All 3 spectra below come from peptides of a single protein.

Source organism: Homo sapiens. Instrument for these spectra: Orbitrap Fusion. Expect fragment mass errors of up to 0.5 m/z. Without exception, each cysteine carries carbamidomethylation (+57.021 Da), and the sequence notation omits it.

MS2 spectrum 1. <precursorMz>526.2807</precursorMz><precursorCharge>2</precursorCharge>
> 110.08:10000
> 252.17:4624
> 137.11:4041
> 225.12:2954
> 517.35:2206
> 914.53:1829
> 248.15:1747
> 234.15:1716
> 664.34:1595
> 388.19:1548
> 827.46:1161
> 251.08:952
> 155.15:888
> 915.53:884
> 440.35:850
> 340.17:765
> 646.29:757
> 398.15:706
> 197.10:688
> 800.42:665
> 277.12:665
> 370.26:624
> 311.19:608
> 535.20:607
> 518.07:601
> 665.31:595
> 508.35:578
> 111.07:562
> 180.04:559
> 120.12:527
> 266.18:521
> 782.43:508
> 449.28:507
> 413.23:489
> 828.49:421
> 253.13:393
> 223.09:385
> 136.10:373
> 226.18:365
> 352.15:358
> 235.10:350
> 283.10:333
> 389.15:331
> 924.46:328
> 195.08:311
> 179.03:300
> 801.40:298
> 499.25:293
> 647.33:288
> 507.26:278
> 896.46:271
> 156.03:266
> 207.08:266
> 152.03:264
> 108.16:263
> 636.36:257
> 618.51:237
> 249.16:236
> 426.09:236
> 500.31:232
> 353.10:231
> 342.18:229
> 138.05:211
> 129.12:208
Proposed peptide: HSYFEK[Label:13C(6)15N(2)]PK[Label:13C(6)15N(2)] [secure]
Ion assignments:
  155.15 y1
  252.17 y2
  517.35 y4
  827.46 y6
  914.53 y7
  225.12 b2
  388.19 b3
  535.20 b4
  800.42 b6
  137.11 y1-H2O
  234.15 y2-H2O
  499.25 y4-H2O
  896.46 y7-H2O
  207.08 b2-H2O
  646.29 b5-H2O
  782.43 b6-H2O
  440.35 b7-H2O(2+)
  197.10 a2
  507.26 a4
  664.34 y5 or b5
  120.12 F immonium
  136.10 Y immonium
  389.15 b3 isotope
  801.40 b6 isotope
  828.49 y6 isotope
  915.53 y7 isotope

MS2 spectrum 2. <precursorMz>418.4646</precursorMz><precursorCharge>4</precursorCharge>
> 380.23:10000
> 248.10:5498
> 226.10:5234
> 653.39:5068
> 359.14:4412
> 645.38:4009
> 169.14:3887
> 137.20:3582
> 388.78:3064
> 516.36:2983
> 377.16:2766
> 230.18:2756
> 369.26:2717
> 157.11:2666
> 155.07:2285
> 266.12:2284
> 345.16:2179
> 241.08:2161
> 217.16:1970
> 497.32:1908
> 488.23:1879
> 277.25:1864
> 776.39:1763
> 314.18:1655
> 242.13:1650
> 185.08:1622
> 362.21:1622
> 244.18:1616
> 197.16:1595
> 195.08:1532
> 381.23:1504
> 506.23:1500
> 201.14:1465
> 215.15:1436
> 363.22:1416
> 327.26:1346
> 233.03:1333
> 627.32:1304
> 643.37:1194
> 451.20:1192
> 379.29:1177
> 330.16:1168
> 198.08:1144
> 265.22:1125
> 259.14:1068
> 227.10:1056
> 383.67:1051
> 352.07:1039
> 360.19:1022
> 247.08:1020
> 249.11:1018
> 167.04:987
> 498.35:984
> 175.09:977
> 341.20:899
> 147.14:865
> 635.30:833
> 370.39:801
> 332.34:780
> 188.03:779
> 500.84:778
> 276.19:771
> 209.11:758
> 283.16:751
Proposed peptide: EK[Label:13C(6)15N(2)]EEEELMEK[Label:13C(6)15N(2)]PQK[Label:13C(6)15N(2)] [secure]
Ion assignments:
  155.07 y1
  283.16 y2
  380.23 y3
  516.36 y4
  645.38 y5
  776.39 y6
  388.78 y6(2+)
  266.12 b2
  653.39 b5
  327.26 b5(2+)
  137.20 y1-H2O
  265.22 y2-H2O
  362.21 y3-H2O
  500.84 y8-H2O(2+)
  248.10 b2-H2O
  377.16 b3-H2O
  635.30 b5-H2O
  381.23 y3 isotope

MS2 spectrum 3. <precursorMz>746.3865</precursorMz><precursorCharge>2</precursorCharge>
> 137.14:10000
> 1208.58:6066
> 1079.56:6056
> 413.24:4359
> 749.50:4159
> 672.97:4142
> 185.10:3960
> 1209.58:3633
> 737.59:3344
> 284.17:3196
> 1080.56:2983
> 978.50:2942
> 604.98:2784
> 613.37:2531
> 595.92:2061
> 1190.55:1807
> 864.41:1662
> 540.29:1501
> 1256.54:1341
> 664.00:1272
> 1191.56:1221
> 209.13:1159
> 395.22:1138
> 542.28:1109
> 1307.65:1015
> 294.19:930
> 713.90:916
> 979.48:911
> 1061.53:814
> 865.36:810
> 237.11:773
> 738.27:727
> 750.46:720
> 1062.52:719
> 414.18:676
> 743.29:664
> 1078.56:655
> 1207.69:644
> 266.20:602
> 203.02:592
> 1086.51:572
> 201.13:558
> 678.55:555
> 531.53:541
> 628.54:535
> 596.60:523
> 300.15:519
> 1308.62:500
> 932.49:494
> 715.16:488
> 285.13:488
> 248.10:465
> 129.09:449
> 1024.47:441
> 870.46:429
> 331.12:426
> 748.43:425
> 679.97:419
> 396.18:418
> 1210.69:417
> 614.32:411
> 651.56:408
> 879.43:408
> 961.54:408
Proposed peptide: FK[Label:13C(6)15N(2)]ETNDK[Label:13C(6)15N(2)]AELDR[Label:13C(6)15N(4)] [secure]
Ion assignments:
  185.10 y1
  300.15 y2
  542.28 y4
  613.37 y5
  749.50 y6
  864.41 y7
  978.50 y8
  1079.56 y9
  1208.58 y10
  604.98 y10(2+)
  672.97 y11(2+)
  284.17 b2
  743.29 b6
  879.43 b7
  1307.65 b11
  961.54 y8-NH3
  1190.55 y10-H2O
  595.92 y10-H2O(2+)
  664.00 y11-H2O(2+)
  266.20 b2-H2O
  932.49 b8-H2O
  395.22 b3-H2O or y3-H2O
  413.24 y3 or b3
  540.29 y9(2+) or b9(2+)
  1061.53 b9-H2O or y9-H2O
  737.59 precursor-H2O(2+)
  614.32 y5 isotope
  750.46 y6 isotope
  865.36 y7 isotope
  979.48 y8 isotope
  1080.56 y9 isotope
  1209.58 y10 isotope
  1308.62 b11 isotope

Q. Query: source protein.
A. Protein Red (IK, Q13123).

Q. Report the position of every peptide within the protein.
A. EKEEEELMEKPQK (182-194), HSYFEKPK (381-388), FKETNDKAELDR (519-530).

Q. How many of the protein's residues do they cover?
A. Together they cover 33 out of 557 residues (6%).